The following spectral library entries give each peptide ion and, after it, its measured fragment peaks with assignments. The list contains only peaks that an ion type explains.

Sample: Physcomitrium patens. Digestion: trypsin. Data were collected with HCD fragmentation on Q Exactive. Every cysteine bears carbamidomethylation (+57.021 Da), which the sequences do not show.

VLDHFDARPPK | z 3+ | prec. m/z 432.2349
110.071 [0.713] <imm H>; 120.081 [0.765] <imm F>; 129.102 [1.000] <y1-H2O>; 147.113 [0.581] <y1>; 185.165 [0.487] <a2>;
284.681 [0.296] <y5++>; 484.257 [0.545] <y8++>; 541.768 [0.231] <y9++>; 568.355 [0.203] <y5>; 598.314 [0.473] <y10++>;
683.385 [0.274] <y6>; 830.455 [0.380] <y7>
Conf.: high

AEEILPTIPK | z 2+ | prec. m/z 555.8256
102.056 [0.401] <imm E>; 129.103 [0.219] <y1-H2O>; 147.113 [0.176] <y1>; 173.092 [0.949] <a2>; 201.086 [1.000] <b2>;
226.154 [0.199] <y2-H2O>; 244.165 [0.907] <y2>; 330.130 [0.368] <b3>; 668.431 [0.326] <y6>; 910.563 [0.277] <y8>
Conf.: high